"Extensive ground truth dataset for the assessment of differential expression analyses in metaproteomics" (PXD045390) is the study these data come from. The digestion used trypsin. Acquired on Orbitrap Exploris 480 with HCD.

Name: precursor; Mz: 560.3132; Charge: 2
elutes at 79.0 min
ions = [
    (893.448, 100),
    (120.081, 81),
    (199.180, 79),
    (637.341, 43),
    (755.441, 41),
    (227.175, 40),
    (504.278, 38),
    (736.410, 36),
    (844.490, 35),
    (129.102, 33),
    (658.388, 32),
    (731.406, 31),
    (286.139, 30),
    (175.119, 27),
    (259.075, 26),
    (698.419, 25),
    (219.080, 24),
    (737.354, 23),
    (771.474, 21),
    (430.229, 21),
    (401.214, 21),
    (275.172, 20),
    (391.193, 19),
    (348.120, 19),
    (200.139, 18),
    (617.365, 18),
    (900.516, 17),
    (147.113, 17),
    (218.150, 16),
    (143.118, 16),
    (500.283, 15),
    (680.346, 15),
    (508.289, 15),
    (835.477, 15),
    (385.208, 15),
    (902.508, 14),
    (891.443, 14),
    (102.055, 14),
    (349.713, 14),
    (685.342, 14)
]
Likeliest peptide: LIGVNDGYLR (probable)
Modifications: none
Calculated mass: 1118.6084 Da
Backbone bonds with an ion: 4 of 9
Protein's organism: Rhizobium johnstonii
Order not fixed by the main ion series: G3-V4, N5-D6, G7-L9
Fragment matches: y8 893.448, a2 199.180, b2 227.175, y1 175.119, y6 737.354, y4 508.289